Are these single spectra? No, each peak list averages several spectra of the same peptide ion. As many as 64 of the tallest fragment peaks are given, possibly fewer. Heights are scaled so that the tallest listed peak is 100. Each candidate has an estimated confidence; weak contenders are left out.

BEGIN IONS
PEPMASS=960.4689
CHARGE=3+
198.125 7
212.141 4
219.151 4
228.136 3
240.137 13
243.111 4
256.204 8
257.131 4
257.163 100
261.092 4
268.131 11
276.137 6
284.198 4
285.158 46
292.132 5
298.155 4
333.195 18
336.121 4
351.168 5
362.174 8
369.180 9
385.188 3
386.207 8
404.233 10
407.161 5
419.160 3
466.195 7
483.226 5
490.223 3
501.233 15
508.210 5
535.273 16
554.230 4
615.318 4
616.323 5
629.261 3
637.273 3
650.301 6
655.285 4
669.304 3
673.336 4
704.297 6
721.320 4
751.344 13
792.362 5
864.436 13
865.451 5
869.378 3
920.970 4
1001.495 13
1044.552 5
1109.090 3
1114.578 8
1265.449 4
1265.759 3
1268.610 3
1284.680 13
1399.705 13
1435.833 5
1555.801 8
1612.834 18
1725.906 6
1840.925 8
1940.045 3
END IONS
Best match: (+58.01)-NLTDYGAFVDLGGVDGLLHITDMAWK
Conf.: very strong, 99%
Elemental formula: C130H195N31O41S | Cleavages seen: 14 of 25 | From protein: Small ribosomal subunit protein bS1 (rpsA, P0AG67) | Position in protein: 201-226 | Taxon: Escherichia coli | Order not fixed by the main ion series: N1-V9, G13-V14, G16-L17, W25-K26
Fragment ions:
333.20 y2
1612.83 y15
535.27 y4
751.34 y6
1001.50 y8
1399.71 y12
864.44 y7
1284.68 y11
404.23 y3
369.18 b3-H2O
362.17 internal FVD
1840.93 y17
1114.58 y9
1555.80 y14
1725.91 y16
704.30 b6-H2O
276.14 internal GAF
650.30 y5
292.13 internal YGA
865.45 y7 iso1
407.16 internal DYGA
336.12 internal DYG
284.20 internal GLL
920.97 y17++
419.16 internal TDMA
228.14 internal LGG

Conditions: The sample material stems from Escherichia coli. Precursors were fragmented using HCD.